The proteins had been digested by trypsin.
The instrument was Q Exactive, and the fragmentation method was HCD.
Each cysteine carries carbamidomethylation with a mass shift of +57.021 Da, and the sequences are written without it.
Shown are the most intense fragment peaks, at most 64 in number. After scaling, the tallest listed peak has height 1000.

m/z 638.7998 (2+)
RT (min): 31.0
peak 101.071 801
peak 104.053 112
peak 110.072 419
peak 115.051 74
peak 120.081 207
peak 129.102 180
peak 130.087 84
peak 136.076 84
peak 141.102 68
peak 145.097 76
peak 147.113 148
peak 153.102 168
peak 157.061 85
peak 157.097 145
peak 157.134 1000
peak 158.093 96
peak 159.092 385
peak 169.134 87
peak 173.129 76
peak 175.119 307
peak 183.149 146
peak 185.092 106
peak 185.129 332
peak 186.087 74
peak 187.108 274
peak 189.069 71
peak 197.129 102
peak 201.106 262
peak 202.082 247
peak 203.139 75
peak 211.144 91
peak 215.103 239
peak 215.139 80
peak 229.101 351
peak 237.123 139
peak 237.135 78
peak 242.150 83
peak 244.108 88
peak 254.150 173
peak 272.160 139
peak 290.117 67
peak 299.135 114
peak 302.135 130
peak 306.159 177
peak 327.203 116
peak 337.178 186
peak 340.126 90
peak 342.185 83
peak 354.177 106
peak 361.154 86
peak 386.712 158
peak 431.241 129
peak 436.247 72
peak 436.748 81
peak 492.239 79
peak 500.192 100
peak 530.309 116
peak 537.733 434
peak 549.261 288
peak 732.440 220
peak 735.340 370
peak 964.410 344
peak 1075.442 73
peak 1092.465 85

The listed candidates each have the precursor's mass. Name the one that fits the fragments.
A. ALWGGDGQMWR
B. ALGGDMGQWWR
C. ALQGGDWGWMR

ALQGGDWGWMR, listed as C. Counting the matched b and y ions gives 4 for A, 4 for B and 8 for C.

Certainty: 0.99
Labelled peaks:
- y1, 175.12
- y2, 306.16
- y3, 492.24
- y4, 549.26
- y5, 735.34
- y8, 964.41
- y9, 1092.47
- b2, 185.13
- y1-17, 158.09
- y9-17, 1075.44
- y9-18^2+, 537.73
- a2, 157.13
- Imm-Q, 101.07
- Imm-M, 104.05
- Imm-W, 159.09